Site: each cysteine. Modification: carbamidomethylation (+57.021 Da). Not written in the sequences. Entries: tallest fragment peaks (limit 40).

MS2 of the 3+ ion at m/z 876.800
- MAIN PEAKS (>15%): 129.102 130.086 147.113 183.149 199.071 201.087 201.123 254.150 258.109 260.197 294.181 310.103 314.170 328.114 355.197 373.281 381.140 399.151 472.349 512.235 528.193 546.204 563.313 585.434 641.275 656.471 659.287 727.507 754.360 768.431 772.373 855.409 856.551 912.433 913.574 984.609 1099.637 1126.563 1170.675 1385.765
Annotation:
mz,ion
147.113,y1 +K
260.197,y2 +L
373.281,y3 +L
472.349,y4 +V
585.434,y5 +L
656.471,y6 +A
727.507,y7 +A
856.551,y8 +E
913.574,y9 +G
984.609,y10 +A
1099.637,y11 +D
1170.675,y12 +A
1385.765,y15 +GSA
546.204,b5
659.287,b6 +I
772.373,b7 +L
129.102,y1-H2O
130.086,y1-NH3
199.071,b2-H2O
328.114,b3-H2O
399.151,b4-H2O
528.193,b5-H2O
641.275,b6-H2O
754.360,b7-H2O
855.409,b8-H2O
912.433,b9-H2O
1126.563,b11-H2O
201.087,EA internal
201.123,TV internal
258.109,AAD internal
314.170,AEI internal
Rank 1: ESEAEILTGLTVGSAADAGEAALVLLK (0.90)
PTMs: none
Calculated mass: 2627.3905 Da
Share of listed intensity explained: 86%
Backbone bonds with an ion: 16 of 26
Source protein: Ribokinase (RBKS, Q9H477)
Residues: 200-226
Organism: Homo sapiens
Precursor neutral mass: 2627.378 Da
Order not shown by the fragments: E1-E5, T8-V12, G13-A15

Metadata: This sample is of Homo sapiens origin. These are HCD spectra.